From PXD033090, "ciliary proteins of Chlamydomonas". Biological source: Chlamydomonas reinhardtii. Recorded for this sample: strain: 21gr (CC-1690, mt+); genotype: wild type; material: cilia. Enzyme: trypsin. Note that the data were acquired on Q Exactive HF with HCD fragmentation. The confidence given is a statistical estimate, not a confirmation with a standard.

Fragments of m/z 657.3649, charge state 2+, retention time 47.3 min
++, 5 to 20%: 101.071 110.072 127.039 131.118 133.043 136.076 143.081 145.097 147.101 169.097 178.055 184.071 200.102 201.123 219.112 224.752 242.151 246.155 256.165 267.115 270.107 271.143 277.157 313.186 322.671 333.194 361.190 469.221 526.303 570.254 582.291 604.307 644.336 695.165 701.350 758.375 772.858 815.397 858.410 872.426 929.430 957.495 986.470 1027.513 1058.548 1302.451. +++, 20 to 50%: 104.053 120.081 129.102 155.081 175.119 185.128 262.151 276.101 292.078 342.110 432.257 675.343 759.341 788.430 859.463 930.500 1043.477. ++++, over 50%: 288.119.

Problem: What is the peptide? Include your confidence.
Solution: AALQAAIATQEAR [99%]

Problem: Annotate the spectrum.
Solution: 930.50 [y9] | 859.46 [y8] | 675.34 [y6] | 788.43 [y7] | 175.12 [y1] | 1058.55 [y10] | 256.17 [b3] | 246.16 [y2] | 604.31 [y5] | 101.07 [immonium Q] | 313.19 [int(ALQ)] | 143.08 [b2] | 526.30 [b6]
Probably mixed in: HQSTTFGVAGGGGGGGPDGLSR, 3+, precursor 657.98. Ions: 262.15 [y2] | 432.26 [y4] | 644.34 [y6] | 758.38 [y8] | 759.34 [b7] | 815.40 [y9] | 858.41 [b8] | 872.43 [y10] | 986.47 [b10]